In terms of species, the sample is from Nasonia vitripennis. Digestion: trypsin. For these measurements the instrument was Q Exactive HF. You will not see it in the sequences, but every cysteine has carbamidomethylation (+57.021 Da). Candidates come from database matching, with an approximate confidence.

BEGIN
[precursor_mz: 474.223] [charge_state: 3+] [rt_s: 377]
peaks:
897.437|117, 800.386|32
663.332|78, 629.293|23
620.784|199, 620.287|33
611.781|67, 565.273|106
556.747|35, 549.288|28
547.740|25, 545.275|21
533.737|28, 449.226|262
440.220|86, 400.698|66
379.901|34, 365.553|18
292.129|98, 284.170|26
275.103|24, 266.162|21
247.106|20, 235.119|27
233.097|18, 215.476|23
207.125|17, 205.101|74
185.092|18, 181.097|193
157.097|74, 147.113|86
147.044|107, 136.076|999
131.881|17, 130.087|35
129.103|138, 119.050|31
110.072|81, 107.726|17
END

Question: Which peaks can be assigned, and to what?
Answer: y1+ +K at 147.113; y2+ +H at 284.170; y4+ +HQ at 549.288; y5+ +N at 663.332; y6+ +H at 800.386; y6++ at 400.698; y7+ +P at 897.437; y7++ at 449.226; y9++ +TM at 565.273; y10++ +Q at 629.293; b2+ +YQ at 292.129; y1-H2O+ at 129.103; y1-NH3+ at 130.087; y2-H2O+ at 266.162; y9-NH3++ at 556.747; y10-H2O++ at 620.287; y10-NH3++ at 620.784; b2-NH3+ at 275.103; int(PH-CO) at 207.125; int(PH) at 235.119; imm(H) at 110.072; imm(Y) at 136.076

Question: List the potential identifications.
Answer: YQTMPHNHQHK
Probability: 99%

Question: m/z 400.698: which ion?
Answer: m/z 400.698 is labelled y6++, which refers to the last 6 residues (HNHQHK), charge 2+.

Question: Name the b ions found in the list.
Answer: b2.